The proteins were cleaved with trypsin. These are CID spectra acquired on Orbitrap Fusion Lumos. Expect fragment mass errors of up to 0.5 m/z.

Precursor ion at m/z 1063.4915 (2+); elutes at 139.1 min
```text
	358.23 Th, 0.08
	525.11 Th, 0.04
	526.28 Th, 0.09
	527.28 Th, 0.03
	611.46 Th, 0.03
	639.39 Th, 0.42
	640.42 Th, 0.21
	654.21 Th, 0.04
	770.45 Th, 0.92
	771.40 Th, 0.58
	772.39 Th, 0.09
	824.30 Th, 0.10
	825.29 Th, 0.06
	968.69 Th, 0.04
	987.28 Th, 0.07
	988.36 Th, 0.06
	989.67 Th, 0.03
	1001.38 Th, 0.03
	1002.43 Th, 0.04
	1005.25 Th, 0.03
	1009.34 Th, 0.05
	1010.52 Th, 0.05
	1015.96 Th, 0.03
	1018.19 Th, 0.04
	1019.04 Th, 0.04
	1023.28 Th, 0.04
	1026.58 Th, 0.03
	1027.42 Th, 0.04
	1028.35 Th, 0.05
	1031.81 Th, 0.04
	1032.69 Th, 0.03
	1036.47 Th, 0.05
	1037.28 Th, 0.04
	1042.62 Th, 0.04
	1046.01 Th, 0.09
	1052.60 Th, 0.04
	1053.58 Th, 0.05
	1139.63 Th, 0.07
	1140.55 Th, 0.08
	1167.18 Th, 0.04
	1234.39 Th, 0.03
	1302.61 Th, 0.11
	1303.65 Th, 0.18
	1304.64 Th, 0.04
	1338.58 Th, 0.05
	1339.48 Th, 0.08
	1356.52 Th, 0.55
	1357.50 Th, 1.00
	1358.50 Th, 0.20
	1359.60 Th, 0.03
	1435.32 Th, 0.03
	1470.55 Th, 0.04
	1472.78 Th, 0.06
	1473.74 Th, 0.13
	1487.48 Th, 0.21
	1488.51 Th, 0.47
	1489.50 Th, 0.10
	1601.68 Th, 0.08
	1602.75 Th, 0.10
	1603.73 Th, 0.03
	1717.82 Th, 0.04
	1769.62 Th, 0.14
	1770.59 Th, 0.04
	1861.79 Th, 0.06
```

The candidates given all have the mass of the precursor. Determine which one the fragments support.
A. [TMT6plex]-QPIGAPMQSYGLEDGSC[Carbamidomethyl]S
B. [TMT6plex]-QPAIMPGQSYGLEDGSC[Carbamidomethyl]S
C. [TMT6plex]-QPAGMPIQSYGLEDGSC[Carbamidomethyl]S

Answer B: [TMT6plex]-QPAIMPGQSYGLEDGSC[Carbamidomethyl]S. Ion types: b and y; matched: 11 for A, 16 for B and 12 for C.

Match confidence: very strong
Assigned peaks: b1 = 358.23, y5 = 525.11, b3 = 526.28, b3 iso1 = 527.28, a4 = 611.46, b4 = 639.39, b4 iso1 = 640.42, y6 = 654.21, b5 = 770.45, b5 iso1 = 771.40, y8 = 824.30, y8 iso1 = 825.29, y9 = 987.28, b8 = 1052.60, b9 = 1139.63, b10 = 1302.61, y13-H2O = 1338.58, y13-NH3 = 1339.48, y13 = 1356.52, y14-NH3 = 1470.55, b12 = 1472.78, y14 = 1487.48, b13 = 1601.68